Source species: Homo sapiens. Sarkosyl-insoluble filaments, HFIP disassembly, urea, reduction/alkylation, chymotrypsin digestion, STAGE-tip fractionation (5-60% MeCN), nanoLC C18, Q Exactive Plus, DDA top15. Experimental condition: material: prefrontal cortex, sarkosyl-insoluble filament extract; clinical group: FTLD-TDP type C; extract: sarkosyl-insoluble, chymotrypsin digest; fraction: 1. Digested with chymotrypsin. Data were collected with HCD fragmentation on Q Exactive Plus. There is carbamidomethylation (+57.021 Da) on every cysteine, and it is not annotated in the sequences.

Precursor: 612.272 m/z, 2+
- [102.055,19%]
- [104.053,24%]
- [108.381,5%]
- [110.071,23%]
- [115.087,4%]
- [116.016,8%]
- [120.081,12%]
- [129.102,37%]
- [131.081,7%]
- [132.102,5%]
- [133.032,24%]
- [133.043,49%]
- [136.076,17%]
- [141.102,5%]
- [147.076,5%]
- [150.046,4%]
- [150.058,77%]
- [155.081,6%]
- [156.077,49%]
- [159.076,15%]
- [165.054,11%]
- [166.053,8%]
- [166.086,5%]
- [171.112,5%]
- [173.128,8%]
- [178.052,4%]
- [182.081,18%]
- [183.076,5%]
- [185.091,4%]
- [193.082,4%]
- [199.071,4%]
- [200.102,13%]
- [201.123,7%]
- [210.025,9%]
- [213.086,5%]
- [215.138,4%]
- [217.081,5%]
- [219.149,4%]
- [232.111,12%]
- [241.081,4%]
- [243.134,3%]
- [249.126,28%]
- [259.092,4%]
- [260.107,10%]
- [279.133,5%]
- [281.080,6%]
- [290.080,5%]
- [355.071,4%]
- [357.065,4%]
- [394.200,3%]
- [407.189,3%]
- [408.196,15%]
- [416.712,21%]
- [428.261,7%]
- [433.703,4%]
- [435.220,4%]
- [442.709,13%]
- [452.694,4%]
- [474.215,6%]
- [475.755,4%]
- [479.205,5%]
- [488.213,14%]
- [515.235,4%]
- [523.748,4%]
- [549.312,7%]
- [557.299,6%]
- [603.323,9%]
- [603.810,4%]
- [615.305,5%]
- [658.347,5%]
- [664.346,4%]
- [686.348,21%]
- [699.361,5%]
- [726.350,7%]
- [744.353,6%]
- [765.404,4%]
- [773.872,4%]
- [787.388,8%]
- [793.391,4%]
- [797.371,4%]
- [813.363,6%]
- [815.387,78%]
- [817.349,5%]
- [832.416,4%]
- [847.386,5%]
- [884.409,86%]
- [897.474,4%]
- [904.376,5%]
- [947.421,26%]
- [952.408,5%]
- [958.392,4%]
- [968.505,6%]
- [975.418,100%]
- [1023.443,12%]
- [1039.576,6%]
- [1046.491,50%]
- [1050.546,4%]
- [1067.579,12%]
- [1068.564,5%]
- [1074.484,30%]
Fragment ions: 102.055: Imm-E | 104.053: Imm-M | 131.081: a2 | 133.043: Imm-C(cam) | 150.058: y1 | 159.076: b2 | 249.126: y2 | 408.196: b7++ | 428.261: b4 | 479.205: b8-H2O++ | 488.213: b8++ | 557.299: b5 | 658.347: a6 | 686.348: b6 | 787.388: a7 | 797.371: b7-H2O | 815.387: b7 | 947.421: a8 | 958.392: b8-NH3 | 975.418: b8 | 1046.491: a9 | 1074.484: b9
Best hit: ASLREEECVM
Match confidence: 0.99
Mods: only the fixed ones
Formula: C48H82N14O19S2
Monoisotopic mass: 1222.5322 Da
Bond coverage: 7 of 9
Source protein: Protein-tyrosine kinase 2-beta (PTK2B, Q14289)
Position in protein: 239-248
Protein's organism: Homo sapiens
Observed mass: 1222.529 Da
Residues the ladder does not order: A1-S2, L3-R4